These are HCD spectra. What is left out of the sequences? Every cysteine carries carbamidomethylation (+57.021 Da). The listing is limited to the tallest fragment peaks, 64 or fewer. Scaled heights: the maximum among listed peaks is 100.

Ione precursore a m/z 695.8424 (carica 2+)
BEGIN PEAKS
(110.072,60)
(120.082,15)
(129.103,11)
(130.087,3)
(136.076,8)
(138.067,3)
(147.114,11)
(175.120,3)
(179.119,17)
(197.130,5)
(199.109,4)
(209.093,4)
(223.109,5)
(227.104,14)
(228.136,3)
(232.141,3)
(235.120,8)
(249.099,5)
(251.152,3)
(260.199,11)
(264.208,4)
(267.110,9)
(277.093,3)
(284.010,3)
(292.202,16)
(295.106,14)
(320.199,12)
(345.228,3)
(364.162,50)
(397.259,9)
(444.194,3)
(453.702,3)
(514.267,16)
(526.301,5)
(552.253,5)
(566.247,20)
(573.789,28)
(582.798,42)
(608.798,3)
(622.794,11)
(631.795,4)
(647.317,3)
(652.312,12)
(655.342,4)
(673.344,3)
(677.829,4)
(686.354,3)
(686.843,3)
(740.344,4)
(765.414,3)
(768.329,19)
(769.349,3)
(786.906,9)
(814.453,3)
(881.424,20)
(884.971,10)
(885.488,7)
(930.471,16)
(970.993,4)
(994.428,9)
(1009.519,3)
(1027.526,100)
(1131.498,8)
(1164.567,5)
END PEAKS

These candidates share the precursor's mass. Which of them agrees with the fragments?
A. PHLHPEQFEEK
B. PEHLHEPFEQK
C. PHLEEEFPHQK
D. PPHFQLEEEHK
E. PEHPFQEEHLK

Answer: E
How many b and y ions match? 4 for A, 9 for B, 4 for C, 3 for D and 17 for E.

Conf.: firm, 99%
Interpreted peaks: {"immonium H": 110.07, "immonium F": 120.08, "y1-18": 129.10, "y1-17": 130.09, "y1": 147.11, "a2": 199.11, "b2-18": 209.09, "b2": 227.10, "internal HP": 235.12, "internal EH-18": 249.10, "internal HL": 251.15, "y2": 260.20, "internal EH": 267.11, "b3": 364.16, "y3": 397.26, "y8^2": 514.27, "y4": 526.30, "b9^2": 566.25, "y9-18^2": 573.79, "y9^2": 582.80, "b10^2": 622.79, "y10^2": 647.32, "y5": 655.34, "prec-18^2": 686.84, "internal PFQEEH": 768.33, "y7": 930.47, "b8": 994.43, "y8-18": 1009.52, "y8": 1027.53, "b9": 1131.50, "y9": 1164.57}